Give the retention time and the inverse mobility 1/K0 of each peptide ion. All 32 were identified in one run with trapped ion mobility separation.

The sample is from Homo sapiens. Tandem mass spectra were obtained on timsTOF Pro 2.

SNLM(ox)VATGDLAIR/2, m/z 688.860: 63.0 min, 1/K0 0.991
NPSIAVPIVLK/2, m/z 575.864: 75.2 min, 1/K0 0.949
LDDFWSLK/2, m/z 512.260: 74.6 min, 1/K0 0.864
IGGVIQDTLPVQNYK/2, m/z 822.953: 68.5 min, 1/K0 1.078
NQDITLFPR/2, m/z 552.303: 62.5 min, 1/K0 0.890
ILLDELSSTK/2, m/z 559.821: 64.1 min, 1/K0 0.918
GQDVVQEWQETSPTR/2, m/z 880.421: 57.9 min, 1/K0 1.085
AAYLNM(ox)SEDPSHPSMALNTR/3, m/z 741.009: 55.6 min, 1/K0 0.956
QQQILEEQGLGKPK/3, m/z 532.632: 42.5 min, 1/K0 0.885
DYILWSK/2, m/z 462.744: 65.4 min, 1/K0 0.832
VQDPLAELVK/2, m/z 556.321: 74.3 min, 1/K0 0.911
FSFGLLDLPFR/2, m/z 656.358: 102.9 min, 1/K0 0.981
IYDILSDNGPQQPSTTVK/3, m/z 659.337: 65.8 min, 1/K0 0.886
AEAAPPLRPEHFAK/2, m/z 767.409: 38.9 min, 1/K0 1.080
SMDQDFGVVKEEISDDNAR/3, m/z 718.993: 65.9 min, 1/K0 0.922
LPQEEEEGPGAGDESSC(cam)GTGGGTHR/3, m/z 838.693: 33.6 min, 1/K0 0.997
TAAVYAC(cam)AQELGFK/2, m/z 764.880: 67.7 min, 1/K0 1.044
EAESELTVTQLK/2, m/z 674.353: 55.9 min, 1/K0 0.998
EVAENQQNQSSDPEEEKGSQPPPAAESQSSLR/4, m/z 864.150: 39.9 min, 1/K0 1.063
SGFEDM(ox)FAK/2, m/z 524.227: 50.1 min, 1/K0 0.860
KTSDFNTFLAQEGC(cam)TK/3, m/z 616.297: 57.3 min, 1/K0 0.917
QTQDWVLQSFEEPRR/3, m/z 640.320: 69.8 min, 1/K0 0.908
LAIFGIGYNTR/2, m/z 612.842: 78.0 min, 1/K0 0.958
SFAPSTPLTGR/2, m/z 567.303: 54.8 min, 1/K0 0.902
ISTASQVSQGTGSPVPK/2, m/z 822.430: 42.3 min, 1/K0 1.100
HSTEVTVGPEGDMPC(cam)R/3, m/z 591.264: 43.9 min, 1/K0 0.918
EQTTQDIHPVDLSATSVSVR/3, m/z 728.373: 61.3 min, 1/K0 0.946
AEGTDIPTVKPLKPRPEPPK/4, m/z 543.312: 44.7 min, 1/K0 0.887
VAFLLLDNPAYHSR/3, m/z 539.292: 74.8 min, 1/K0 0.857
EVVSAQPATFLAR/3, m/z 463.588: 63.8 min, 1/K0 0.832
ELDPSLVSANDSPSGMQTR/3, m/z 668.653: 61.5 min, 1/K0 0.957
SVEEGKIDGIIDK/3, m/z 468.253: 51.0 min, 1/K0 0.795